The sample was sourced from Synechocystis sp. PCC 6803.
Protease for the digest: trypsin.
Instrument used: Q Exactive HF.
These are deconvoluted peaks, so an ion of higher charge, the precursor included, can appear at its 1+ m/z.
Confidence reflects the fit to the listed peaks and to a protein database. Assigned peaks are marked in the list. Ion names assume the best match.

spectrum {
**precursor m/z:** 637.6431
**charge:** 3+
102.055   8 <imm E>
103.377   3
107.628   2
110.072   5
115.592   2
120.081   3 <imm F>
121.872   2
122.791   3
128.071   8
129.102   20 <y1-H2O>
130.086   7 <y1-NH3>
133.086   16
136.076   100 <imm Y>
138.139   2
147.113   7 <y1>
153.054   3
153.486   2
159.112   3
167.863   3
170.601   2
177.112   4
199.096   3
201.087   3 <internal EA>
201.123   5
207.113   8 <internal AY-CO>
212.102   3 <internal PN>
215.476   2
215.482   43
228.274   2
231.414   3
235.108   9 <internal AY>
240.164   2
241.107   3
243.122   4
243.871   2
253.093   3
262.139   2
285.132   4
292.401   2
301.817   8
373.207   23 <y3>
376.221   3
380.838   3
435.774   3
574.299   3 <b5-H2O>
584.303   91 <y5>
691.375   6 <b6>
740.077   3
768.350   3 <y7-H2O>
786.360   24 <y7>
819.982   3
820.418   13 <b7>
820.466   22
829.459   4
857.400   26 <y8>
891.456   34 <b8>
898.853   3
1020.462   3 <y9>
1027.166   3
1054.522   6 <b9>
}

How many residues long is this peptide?
The peptide has 17 residues.

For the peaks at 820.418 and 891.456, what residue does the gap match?
Subtraction gives 71.038, which matches the residue mass of alanine (A) (71.037).

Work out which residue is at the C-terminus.
Lysine, i.e. K.

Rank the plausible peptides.
#1 KTFQSVEAYASDPNPEK, 0.99

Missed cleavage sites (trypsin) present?
1 in total, after K1.

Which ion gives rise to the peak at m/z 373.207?
Peak at m/z 373.207, assigned y3: the last 3 residues (PEK), charge 1+.

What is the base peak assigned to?
m/z 136.076 corresponds to imm Y, i.e. the immonium ion of tyrosine.

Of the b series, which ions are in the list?
b6, b7, b8 and b9.